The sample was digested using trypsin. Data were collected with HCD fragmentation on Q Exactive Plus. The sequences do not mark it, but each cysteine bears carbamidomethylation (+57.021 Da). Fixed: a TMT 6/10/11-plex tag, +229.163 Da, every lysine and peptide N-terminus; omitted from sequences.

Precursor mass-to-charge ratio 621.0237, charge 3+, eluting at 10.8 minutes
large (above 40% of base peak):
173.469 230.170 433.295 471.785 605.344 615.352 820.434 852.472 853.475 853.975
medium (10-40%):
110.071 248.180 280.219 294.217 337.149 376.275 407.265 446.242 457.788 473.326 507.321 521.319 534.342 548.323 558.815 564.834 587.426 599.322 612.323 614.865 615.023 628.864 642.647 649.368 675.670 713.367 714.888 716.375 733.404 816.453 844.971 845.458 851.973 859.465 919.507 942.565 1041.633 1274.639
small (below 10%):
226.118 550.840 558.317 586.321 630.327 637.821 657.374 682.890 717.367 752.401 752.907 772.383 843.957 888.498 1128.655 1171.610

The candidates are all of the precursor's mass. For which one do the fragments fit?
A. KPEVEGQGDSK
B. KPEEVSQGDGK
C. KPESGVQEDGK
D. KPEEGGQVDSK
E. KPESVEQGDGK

B

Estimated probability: 99%
Ion assignments: 433.30 -> y2; 605.34 -> y4; 615.35 -> p-NH3^3+; 471.79 -> b4^2+; 230.17 -> whole tag; 820.43 -> y6; 714.89 -> b9^2+; 1274.64 -> y10; 587.43 -> b1; 521.32 -> b5^2+; 628.86 -> b7^2+; 615.02 -> p-H2O^3+; 564.83 -> b6^2+; 376.28 -> y1; 294.22 -> b1^2+; 548.32 -> y3; 942.57 -> b4; 407.27 -> b3^2+; 733.40 -> y5; 716.38 -> y5-NH3; 919.51 -> y7; 1041.63 -> b5; 657.37 -> b8^2+; 637.82 -> y10^2+; 1128.66 -> b6